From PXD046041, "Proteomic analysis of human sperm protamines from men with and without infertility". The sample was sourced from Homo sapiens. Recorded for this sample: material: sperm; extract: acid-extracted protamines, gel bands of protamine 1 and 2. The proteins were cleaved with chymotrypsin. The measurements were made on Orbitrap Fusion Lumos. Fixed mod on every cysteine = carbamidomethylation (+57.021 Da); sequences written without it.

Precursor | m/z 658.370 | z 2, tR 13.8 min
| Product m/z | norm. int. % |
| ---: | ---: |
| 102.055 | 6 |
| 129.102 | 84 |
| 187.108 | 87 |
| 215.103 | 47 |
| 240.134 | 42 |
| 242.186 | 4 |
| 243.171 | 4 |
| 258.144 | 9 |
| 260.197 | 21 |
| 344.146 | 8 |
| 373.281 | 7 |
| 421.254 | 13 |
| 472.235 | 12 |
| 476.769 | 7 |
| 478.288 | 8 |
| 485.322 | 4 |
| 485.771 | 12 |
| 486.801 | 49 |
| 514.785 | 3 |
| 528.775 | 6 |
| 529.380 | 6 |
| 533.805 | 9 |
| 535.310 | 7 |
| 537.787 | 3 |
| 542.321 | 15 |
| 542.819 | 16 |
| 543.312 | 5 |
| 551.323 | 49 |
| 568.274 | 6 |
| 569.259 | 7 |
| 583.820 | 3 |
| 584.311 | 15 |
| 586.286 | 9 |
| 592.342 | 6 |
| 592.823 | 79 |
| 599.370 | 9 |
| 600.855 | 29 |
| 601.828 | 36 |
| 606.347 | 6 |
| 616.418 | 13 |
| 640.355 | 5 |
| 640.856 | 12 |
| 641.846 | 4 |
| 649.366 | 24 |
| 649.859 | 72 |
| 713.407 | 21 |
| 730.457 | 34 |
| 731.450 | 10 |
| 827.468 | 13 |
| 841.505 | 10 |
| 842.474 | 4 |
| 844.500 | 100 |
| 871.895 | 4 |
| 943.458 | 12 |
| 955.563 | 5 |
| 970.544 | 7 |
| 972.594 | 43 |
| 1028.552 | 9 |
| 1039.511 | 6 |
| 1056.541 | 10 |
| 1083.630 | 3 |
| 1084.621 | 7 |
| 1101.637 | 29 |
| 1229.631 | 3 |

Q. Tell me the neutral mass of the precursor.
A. 1314.725 Da, calculated as (m/z − 1.00728) × 2.

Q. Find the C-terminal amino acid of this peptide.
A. L/I, leucine or isoleucine.

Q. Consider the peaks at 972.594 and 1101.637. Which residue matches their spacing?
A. The spacing of 129.043 matches glutamate (E), whose residue mass is 129.043.

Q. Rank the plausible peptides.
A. DVEKNNSRIKL, confident, 99%

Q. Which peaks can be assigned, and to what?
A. 260.197 -> y2 +KL, 373.281 -> y3 +I, 529.380 -> y4 +R, 616.418 -> y5 +S, 730.457 -> y6 +N, 844.500 -> y7 +N, 972.594 -> y8 +K, 486.801 -> y8²⁺, 1101.637 -> y9 +E, 551.323 -> y9²⁺, 600.855 -> y10²⁺ +V, 215.103 -> b2 +DV, 344.146 -> b3 +E, 472.235 -> b4 +K, 586.286 -> b5 +N, 943.458 -> b8 +NSR, 1056.541 -> b9 +I, 528.775 -> b9²⁺, 592.823 -> b10²⁺ +K, 242.186 -> y2-H2O, 243.171 -> y2-NH3, 827.468 -> y7-NH3, 955.563 -> y8-NH3, 478.288 -> y8-NH3²⁺, 1083.630 -> y9-H2O, 1084.621 -> y9-NH3, 542.321 -> y9-H2O²⁺, 592.342 -> y10-NH3²⁺, 568.274 -> b5-H2O, 569.259 -> b5-NH3, 1039.511 -> b9-NH3, 583.820 -> b10-H2O²⁺, 584.311 -> b10-NH3²⁺, 187.108 -> a2, 1028.552 -> a9, 649.366 -> parent-H2O²⁺, 649.859 -> parent-NH3²⁺, 240.134 -> int(EK-H2O), 258.144 -> int(EK), 485.322 -> int(SRIK), 102.055 -> immonium E, 542.819 -> y9-H2O²⁺ 13C

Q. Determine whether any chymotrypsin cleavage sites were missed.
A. Missed cleavages: none.

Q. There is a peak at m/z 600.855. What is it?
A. Peak m/z 600.855 -> y10²⁺: the last 10 residues (VEKNNSRIKL), charge 2+.

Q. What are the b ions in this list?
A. b2, b3, b4, b5, b8, b9 and b10.